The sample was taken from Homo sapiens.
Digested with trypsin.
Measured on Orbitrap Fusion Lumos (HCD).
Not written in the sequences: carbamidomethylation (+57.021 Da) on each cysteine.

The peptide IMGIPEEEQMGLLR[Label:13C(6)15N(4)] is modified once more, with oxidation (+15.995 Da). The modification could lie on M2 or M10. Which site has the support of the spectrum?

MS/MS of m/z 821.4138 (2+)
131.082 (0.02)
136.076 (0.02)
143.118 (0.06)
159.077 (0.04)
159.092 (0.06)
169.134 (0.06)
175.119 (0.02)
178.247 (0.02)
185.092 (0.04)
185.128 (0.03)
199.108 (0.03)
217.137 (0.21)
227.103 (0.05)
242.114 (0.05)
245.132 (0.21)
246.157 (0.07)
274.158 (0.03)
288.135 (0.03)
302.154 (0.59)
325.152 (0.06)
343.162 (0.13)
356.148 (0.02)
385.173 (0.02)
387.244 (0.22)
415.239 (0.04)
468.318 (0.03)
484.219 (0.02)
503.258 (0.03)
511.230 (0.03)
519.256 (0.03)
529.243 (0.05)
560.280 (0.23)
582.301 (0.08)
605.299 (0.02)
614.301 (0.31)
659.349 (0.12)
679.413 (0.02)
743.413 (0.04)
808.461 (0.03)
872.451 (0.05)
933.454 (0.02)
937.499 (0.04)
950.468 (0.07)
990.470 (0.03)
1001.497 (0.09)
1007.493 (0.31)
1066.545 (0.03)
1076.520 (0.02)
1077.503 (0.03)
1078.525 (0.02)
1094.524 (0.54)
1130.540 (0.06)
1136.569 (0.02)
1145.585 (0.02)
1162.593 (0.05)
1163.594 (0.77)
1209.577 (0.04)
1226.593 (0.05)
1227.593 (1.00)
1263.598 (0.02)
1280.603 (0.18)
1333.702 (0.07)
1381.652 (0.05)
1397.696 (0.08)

The modification lies on M10, hence IMGIPEEEQM[Oxidation]GLLR[Label:13C(6)15N(4)]. Modification at M10 explains b3 at 302.154, y10^2+ at 614.301 and y10 at 1227.593; modification at M2 does not.

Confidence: almost certain
Peak identities:
  185.128 y1
  468.318 y4
  743.413 y6
  872.451 y7
  1001.497 y8
  1130.540 y9
  1227.593 y10
  614.301 y10^2+
  1397.696 y12
  245.132 b2
  302.154 b3
  415.239 b4
  679.413 y6-CH4SO
  808.461 y7-CH4SO
  937.499 y8-CH4SO
  1066.545 y9-CH4SO
  1163.594 y10-CH4SO
  1209.577 y10-H2O
  582.301 y10-CH4SO^2+
  605.299 y10-H2O^2+
  1333.702 y12-CH4SO
  217.137 a2
  274.158 a3
  387.244 a4
  199.108 internal PE-CO
  227.103 internal PE
  356.148 internal PEE